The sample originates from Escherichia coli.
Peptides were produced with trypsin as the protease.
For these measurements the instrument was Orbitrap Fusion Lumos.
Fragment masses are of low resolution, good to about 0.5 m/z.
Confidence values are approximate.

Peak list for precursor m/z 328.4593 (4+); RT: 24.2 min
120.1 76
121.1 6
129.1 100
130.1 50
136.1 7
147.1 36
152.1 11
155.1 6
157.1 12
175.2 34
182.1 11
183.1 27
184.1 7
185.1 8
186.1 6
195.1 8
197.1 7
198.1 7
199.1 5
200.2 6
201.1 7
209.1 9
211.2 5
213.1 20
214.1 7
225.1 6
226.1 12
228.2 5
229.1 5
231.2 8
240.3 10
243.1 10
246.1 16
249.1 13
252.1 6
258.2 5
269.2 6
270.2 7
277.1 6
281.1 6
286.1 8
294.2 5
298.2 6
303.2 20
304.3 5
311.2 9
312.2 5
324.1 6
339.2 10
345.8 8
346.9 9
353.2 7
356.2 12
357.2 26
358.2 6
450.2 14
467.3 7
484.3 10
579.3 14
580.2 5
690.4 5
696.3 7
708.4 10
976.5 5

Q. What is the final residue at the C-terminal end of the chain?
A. K (lysine).

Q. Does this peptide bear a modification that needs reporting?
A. No, none to report.

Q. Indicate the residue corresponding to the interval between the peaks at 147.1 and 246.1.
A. Gap of 99.0 observed, consistent with residue mass 99.1 for valine (V).

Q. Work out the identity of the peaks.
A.
m/z 129.1: y1-H2O or b2++
m/z 147.1: y1
m/z 357.2: y3-NH3
m/z 246.1: y2
m/z 356.2: y3-H2O or b9+++
m/z 243.1: b4++
m/z 484.3: b4
m/z 240.3: b2-NH3
m/z 353.2: b3-NH3
m/z 467.3: b4-NH3
m/z 358.2: y3-NH3 M+1
m/z 228.2: y2-H2O

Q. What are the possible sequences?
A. KKLNKPDLQVK, 99%

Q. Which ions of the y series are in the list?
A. y1 and y2.

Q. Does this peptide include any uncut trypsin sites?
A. Yes: after K1 and K2 (2 in all).